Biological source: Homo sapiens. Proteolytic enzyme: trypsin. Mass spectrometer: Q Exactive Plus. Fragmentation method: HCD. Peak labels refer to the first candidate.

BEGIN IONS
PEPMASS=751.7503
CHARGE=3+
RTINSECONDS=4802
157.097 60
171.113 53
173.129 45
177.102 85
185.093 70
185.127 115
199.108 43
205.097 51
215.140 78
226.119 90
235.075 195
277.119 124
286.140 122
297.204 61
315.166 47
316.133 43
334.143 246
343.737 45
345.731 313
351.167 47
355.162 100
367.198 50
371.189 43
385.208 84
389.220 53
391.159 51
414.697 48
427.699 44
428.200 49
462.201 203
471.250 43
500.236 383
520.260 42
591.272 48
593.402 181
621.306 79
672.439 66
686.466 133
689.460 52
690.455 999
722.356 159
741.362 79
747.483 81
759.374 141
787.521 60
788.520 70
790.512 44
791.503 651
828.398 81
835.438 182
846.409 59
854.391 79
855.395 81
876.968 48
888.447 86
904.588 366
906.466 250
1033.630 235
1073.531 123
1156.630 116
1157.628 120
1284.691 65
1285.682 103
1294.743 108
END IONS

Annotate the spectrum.
y1 +R(+10) at 185.13, y5 at 593.40, y5(2+) at 297.20, y6 +P at 690.46, y6(2+) at 345.73, y7 +T at 791.50, y8 +I at 904.59, y9 +E at 1033.63, y12 +GGF at 1294.74, b2 +M(ox)S at 235.08, b3 +V at 334.14, b4 +Q at 462.20, b7 +PTV at 759.37, b8 +S at 846.41, b11 +LGG at 1073.53, b3-H2O at 316.13, b7-H2O at 741.36, b8-H2O at 828.40, internal LG at 171.11, internal GF-CO at 177.10, internal PT at 199.11, internal GF at 205.10, internal IT at 215.14, internal QP at 226.12, internal FE at 277.12, internal SVQ at 315.17, internal PTVS at 385.21, internal GGFE at 391.16

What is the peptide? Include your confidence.
M(ox)SVQPTVSLGGFEITPPVVLR(+10) [secure, 99%]

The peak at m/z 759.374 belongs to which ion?
The ion at m/z 759.374 is b7, corresponding to the first 7 residues (MSVQPTV), charge 1+.

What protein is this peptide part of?
Nucleophosmin (NPM1, P06748), residues 81 to 101.

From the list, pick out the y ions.
y1, y5, y6, y7, y8, y9 and y12.

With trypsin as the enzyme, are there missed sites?
The peptide contains none.